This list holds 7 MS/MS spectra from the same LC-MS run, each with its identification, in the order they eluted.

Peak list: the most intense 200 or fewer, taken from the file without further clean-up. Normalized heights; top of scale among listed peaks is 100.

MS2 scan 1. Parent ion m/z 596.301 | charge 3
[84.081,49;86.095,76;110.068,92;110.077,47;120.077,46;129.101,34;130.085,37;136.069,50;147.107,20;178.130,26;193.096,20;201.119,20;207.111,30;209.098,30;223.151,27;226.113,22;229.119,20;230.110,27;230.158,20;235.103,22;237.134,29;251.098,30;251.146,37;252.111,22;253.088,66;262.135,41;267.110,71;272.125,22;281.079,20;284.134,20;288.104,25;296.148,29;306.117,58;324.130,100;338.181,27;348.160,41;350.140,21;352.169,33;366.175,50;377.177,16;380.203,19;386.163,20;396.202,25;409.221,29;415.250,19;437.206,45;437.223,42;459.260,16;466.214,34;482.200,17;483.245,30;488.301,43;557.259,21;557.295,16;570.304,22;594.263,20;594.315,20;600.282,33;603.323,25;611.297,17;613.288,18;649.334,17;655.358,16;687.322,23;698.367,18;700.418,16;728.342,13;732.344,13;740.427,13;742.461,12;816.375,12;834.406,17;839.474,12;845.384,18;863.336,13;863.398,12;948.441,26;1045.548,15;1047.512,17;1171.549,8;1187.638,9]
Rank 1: GEHLYSFNVHDLLDK
Assignment confidence: confident
Close rivals: none in contention
Formula: C81H119N21O25 | Monoisotopic mass: 1785.8686 Da | Cleavages seen: 11 of 14 | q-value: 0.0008
Explained peaks: imm(K-NH3) at 84.081, imm(L/I) at 86.095, y1-H2O at 129.101, y1-NH3 at 130.085, y1 at 147.107, y2 at 262.135, a3 at 296.148, b3-H2O at 306.117, b3 at 324.130, internal VHD at 352.169, internal HDL at 366.175, internal EHL at 380.203, a4 at 409.221, b4 at 437.206, b8-NH3^2+ at 466.214, y4 at 488.301, y10^2+ at 594.315, b5 at 600.282, y5 at 603.323, b6 at 687.322, y6 at 740.427, b7-H2O at 816.375, b7 at 834.406, y7 at 839.474, b8 at 948.441, b9 at 1047.512, y10 at 1187.638

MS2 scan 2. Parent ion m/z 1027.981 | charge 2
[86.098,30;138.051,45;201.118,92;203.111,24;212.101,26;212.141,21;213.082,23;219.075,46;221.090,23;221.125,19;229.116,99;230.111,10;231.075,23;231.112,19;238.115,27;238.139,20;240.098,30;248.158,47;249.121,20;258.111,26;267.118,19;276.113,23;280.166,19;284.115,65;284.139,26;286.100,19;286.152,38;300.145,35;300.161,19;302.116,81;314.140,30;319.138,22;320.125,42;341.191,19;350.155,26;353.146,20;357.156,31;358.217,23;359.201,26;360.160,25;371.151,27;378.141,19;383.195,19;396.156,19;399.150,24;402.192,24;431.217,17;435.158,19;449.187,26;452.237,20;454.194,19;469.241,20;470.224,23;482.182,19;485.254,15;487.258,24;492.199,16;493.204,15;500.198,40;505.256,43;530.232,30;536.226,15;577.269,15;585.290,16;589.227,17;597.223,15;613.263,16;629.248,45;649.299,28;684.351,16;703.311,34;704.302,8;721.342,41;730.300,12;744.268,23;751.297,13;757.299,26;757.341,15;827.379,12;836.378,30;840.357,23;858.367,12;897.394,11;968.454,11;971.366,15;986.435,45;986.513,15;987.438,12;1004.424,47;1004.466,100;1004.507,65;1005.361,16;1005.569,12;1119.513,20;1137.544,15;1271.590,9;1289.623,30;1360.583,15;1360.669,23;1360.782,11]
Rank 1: DIAM[Oxidation]TFAGIDPADSEEQTK
Assignment confidence: confident
Close rivals: none in contention
Formula: C86H135N21O35S | Monoisotopic mass: 2053.9150 Da | Cleavages seen: 10 of 18 | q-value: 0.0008
Explained peaks: imm(L/I) at 86.098, a2 at 201.118, b2 at 229.116, y2 at 248.158, b3 at 300.161, y3-H2O at 358.217, y3-NH3 at 359.201, b4-CH4SO at 383.195, internal M[Oxidation]TF at 396.156, internal DPAD at 399.150, y4-H2O at 487.258, internal PADSE at 500.198, y4 at 505.256, b5-H2O at 530.232, internal PADSEE at 629.248, y6-H2O at 703.311, y6-NH3 at 704.302, y6 at 721.342, y7 at 836.378, y9-H2O at 986.435, y9-H2O isotope at 987.438, y9 at 1004.466, y10 at 1119.513, y12-H2O at 1271.590, y12 at 1289.623, y13 at 1360.583

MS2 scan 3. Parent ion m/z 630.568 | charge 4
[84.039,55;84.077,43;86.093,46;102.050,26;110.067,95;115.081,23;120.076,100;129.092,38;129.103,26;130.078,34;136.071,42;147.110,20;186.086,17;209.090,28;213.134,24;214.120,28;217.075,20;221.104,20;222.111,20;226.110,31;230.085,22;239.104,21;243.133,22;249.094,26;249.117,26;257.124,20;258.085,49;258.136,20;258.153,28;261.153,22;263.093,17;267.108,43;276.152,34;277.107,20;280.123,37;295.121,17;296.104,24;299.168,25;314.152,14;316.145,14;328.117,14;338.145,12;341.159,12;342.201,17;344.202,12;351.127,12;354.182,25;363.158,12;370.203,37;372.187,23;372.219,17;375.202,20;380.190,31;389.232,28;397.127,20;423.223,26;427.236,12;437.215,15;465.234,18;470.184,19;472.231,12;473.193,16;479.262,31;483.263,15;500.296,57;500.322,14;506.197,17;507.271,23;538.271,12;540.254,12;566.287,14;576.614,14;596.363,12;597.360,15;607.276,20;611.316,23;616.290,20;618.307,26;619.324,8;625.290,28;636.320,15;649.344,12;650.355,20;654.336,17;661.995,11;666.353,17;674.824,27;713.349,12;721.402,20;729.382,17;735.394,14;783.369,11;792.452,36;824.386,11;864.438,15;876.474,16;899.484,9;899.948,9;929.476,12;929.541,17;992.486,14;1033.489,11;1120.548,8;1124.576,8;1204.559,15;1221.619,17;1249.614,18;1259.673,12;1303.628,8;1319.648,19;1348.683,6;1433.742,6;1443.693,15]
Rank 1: RTNKPC[Carbamidomethyl]FESEVLEHAANLFEK
Assignment confidence: confident
Close rivals: none in contention
Formula: C110H171N31O35S | Monoisotopic mass: 2518.2275 Da | Cleavages seen: 16 of 20 | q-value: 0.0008
Explained peaks: y1-H2O at 129.103, y1 at 147.110, internal AAN at 257.124, b2 at 258.153, y2 at 276.152, b5^2+ at 299.168, internal EHA at 338.145, internal EVL at 342.201, a3 at 344.202, b3-H2O at 354.182, b6-H2O^2+ at 370.203, b3 at 372.187, internal NLF at 375.202, internal LEH at 380.190, y3 at 423.223, y8^2+ at 465.234, internal VLEH at 479.262, b4-NH3 at 483.263, b4 at 500.296, y19^4+ at 566.287, b14^3+ at 576.614, b5 at 597.360, b10-H2O^2+ at 616.290, b10^2+ at 625.290, y5 at 650.355, b17^3+ at 661.995, b11^2+ at 674.824, y6 at 721.402, y13-NH3^2+ at 735.394, y7 at 792.452, b14^2+ at 864.438, b15^2+ at 899.948, y8 at 929.476, b17^2+ at 992.486, b8 at 1033.489, b9 at 1120.548, b10 at 1249.614, b11 at 1348.683, b12-H2O at 1443.693

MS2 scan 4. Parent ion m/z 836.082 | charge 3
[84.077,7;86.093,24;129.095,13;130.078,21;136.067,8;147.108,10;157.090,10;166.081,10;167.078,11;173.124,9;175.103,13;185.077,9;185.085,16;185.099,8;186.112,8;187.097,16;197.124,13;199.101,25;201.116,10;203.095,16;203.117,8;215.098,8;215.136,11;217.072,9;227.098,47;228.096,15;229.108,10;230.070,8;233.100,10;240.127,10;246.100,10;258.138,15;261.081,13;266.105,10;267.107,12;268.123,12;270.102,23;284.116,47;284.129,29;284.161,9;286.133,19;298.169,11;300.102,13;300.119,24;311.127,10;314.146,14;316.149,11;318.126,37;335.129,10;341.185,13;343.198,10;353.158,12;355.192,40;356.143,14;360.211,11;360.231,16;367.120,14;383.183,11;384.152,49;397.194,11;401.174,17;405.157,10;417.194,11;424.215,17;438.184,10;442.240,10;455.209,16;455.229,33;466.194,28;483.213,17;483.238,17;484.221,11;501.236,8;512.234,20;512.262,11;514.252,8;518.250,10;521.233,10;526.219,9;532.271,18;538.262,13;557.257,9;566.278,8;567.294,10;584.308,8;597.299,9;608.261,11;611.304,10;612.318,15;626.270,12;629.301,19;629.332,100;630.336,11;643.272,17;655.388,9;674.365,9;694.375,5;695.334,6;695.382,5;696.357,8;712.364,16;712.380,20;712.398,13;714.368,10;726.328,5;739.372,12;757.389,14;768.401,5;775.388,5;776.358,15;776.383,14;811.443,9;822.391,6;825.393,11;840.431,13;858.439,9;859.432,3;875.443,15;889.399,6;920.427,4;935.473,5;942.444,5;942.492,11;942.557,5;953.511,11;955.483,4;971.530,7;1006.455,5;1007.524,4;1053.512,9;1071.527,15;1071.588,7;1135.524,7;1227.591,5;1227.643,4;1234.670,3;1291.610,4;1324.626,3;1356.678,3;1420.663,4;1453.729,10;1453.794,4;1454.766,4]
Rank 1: TTDVTGSITLPEGVEMVM[Oxidation]PGDNVK
Assignment confidence: probable
Close rivals: none in contention
Formula: C105H176N26O40S2 | Monoisotopic mass: 2505.1979 Da | Cleavages seen: 15 of 23 | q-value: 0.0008
Explained peaks: y1 at 147.108, a2 at 175.103, b2-H2O at 185.085, b2 at 203.095, b3-H2O at 300.119, internal TDV at 316.149, b3 at 318.126, y3-NH3 at 343.198, y3 at 360.231, internal PGDN at 384.152, b4 at 417.194, internal PGDNV at 483.213, internal PGDNV isotope at 484.221, internal PEGVE at 512.234, y5-H2O at 514.252, b5 at 518.250, y5 at 532.271, b6-H2O at 557.257, y6-H2O at 611.304, y6-NH3 at 612.318, y6 at 629.332, y6 isotope at 630.336, internal PEGVEM at 643.272, y7-CH4SO at 712.364, b8-H2O at 757.389, b8 at 775.388, y7 at 776.358, b9-H2O at 858.439, b9-H2O isotope at 859.432, y8 at 875.443, b10-H2O at 971.530, y9 at 1006.455, y10 at 1135.524, y12-CH4SO at 1227.591, y12 at 1291.610, y13 at 1420.663

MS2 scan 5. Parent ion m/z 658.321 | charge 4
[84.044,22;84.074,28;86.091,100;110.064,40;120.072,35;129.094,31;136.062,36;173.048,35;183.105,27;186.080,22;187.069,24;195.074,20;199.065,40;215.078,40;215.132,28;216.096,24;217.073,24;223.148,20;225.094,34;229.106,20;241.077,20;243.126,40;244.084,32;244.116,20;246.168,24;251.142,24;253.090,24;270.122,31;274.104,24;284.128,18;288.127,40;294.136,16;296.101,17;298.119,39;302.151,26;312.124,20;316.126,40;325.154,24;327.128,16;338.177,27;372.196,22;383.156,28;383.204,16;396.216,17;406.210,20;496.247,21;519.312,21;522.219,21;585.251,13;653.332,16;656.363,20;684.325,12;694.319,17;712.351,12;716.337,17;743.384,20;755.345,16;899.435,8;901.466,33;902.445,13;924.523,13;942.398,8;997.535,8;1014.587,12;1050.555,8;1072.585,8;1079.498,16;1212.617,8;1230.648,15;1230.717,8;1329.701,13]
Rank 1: EWIEESQGVDGAVSEIASSHLC[Carbamidomethyl]VK
Assignment confidence: probable
Close rivals: none in contention
Formula: C112H176N30O41S | Monoisotopic mass: 2629.2330 Da | Cleavages seen: 9 of 23 | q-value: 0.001
Explained peaks: imm(E-H2O) at 84.044, a2 at 288.127, b2-H2O at 298.119, b2 at 316.126, y6^2+ at 372.196, y3 at 406.210, y4 at 519.312, y5 at 656.363, y6 at 743.384, y8 at 901.466, b8-NH3 at 942.398, y9-NH3 at 997.535, y9 at 1014.587, y11-H2O at 1212.617, y11 at 1230.648, y12 at 1329.701

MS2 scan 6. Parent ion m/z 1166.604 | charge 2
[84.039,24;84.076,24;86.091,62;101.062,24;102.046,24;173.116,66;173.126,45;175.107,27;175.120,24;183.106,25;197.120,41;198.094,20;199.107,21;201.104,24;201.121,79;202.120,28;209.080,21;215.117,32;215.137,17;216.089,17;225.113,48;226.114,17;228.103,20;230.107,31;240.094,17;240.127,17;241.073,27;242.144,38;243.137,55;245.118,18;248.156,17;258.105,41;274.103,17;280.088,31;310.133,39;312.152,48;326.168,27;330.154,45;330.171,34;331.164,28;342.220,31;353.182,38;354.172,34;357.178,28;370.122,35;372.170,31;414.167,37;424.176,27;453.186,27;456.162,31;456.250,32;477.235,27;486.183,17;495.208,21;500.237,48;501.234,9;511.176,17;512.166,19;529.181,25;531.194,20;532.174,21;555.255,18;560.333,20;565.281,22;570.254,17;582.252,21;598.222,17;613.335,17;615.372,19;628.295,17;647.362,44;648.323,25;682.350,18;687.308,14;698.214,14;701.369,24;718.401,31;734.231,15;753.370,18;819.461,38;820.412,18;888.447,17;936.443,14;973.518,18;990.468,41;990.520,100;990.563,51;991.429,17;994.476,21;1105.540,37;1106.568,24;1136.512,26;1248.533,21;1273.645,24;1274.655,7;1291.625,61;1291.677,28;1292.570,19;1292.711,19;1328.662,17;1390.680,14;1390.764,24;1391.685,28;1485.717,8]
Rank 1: SIELQEIEVWDGNTASSNALR
Assignment confidence: confident
Close rivals: none in contention
Formula: C99H158N28O37 | Monoisotopic mass: 2331.1343 Da | Cleavages seen: 11 of 20 | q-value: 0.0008
Explained peaks: a2 at 173.126, y1 at 175.120, b2 at 201.121, b2 isotope at 202.120, b3-H2O at 312.152, b3 at 330.171, y3-NH3 at 342.220, y4-NH3 at 456.250, internal ELQE at 500.237, internal ELQE isotope at 501.234, y5 at 560.333, y6 at 647.362, b6-H2O at 682.350, y7-NH3 at 701.369, y7 at 718.401, y8 at 819.461, y17-H2O^2+ at 936.443, y10-NH3 at 973.518, y10 at 990.520, y11 at 1105.540, y12-H2O at 1273.645, y12-H2O isotope at 1274.655, y12 at 1291.625, y13 at 1390.680

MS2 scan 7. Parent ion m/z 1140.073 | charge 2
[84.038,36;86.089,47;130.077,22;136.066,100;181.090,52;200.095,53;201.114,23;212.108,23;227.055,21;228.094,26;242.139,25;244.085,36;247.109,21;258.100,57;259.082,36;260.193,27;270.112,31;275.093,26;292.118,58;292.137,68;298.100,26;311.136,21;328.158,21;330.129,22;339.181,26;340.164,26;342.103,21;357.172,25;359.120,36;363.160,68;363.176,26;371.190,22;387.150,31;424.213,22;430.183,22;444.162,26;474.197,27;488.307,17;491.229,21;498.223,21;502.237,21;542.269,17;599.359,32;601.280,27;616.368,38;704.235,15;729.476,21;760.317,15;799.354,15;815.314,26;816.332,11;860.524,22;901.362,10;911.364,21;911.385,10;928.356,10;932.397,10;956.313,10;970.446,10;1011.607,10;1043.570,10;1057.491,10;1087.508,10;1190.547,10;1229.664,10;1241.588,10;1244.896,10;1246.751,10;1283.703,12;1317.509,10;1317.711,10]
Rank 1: YQAQIDQDAQEEMIQEVLK
Assignment confidence: confident
Close rivals: none in contention
Formula: C97H155N25O36S | Monoisotopic mass: 2278.0787 Da | Cleavages seen: 9 of 18 | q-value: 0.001
Explained peaks: y2 at 260.193, b2-NH3 at 275.093, b2 at 292.137, internal DQD at 359.120, b3 at 363.160, internal IQE at 371.190, internal QEE at 387.150, b4-NH3 at 474.197, y4 at 488.307, b4 at 491.229, internal EMIQ at 502.237, y5-NH3 at 599.359, y5 at 616.368, y6 at 729.476, y7 at 860.524, y10-NH3 at 1229.664, y11 at 1317.711

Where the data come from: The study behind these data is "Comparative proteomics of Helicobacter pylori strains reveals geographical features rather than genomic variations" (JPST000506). Sample details: organism: Helicobacter pylori. Proteins were digested with trypsin.